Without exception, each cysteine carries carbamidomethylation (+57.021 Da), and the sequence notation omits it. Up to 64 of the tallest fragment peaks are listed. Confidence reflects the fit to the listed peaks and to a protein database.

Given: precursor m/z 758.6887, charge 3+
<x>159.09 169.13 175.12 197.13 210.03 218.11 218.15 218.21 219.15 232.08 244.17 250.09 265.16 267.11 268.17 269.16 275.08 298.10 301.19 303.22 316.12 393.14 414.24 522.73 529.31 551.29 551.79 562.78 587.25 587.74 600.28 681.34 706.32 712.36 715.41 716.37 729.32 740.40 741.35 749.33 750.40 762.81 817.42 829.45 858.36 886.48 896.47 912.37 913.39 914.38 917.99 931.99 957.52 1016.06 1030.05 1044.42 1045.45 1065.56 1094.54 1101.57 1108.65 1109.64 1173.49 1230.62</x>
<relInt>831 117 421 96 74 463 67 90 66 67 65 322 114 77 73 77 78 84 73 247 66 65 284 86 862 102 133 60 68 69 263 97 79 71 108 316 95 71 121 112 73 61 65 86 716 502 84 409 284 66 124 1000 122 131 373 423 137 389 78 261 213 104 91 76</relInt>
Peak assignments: 159.09 imm. W, 169.13 int VP-CO, 175.12 y1, 197.13 int VP, 265.16 y4 2+, 303.22 y2, 522.73 b8 2+, 529.31 y4, 551.29 y11 2+, 551.79 y11 2+ 13C, 587.25 b9 2+, 600.28 b5, 715.41 y6, 729.32 b6, 829.45 y7, 858.36 b7, 886.48 y8, 913.39 b17-NH3 2+, 957.52 y9, 1101.57 y11, 1173.49 b9, 1230.62 y12
Sequence: RQEADEEWEGSAGNSVPEKR
Certainty: 0.99
Modifications: none
Elemental formula: C93H144N30O37
Calculated mass: 2273.0309 Da
Intensity explained: 45%

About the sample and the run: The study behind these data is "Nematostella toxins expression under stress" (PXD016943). Source species: Nematostella vectensis. Sample details: material: whole polyps (3 females pooled); strain: North Carolina population; treatment: control (20 °C, normal conditions). Digestion protease: trypsin. Fragmentation: HCD; instrument: Q Exactive.